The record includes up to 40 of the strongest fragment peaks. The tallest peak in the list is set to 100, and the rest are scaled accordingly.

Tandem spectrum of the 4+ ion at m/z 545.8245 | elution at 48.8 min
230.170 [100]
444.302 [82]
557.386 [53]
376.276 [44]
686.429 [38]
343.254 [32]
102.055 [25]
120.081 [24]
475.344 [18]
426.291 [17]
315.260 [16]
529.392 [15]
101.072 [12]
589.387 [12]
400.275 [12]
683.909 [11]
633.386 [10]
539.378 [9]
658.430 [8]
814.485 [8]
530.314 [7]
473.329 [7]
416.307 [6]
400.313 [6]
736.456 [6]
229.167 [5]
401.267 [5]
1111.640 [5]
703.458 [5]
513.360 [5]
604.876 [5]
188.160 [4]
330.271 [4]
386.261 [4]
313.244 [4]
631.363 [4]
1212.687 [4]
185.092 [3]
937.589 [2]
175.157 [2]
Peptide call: [TMT6plex]-ITLEQTGDK[TMT6plex]FNVK[TMT6plex]
Certainty: almost certain
Organism: Danio rerio; Neutral mass: 2179.269 Da; Order taken from the database: D8-K9
Fragment ions: 376.28 [y1], 475.34 [y2], 589.39 [y3], 736.46 [y4], 604.88 [y6^2], 633.39 [y7^2], 683.91 [y8^2], 343.25 [b1], 444.30 [b2], 557.39 [b3], 686.43 [b4], 814.49 [b5], 426.29 [b2-H2O], 539.38 [b3-H2O], 315.26 [a1], 416.31 [a2], 529.39 [a3], 658.43 [a4], 530.31 [internal GDK[TMT6plex]], 631.36 [internal TGDK[TMT6plex]], 101.07 [imm Q], 102.06 [imm E], 120.08 [imm F], 230.17 [tag ion]

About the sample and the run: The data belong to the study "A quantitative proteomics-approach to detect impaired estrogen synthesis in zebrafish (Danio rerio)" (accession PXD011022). The sample under study is from Danio rerio. Recorded for this sample: material: liver; time: 21 days exposure. Protease for the digest: trypsin. Data acquired on Q Exactive.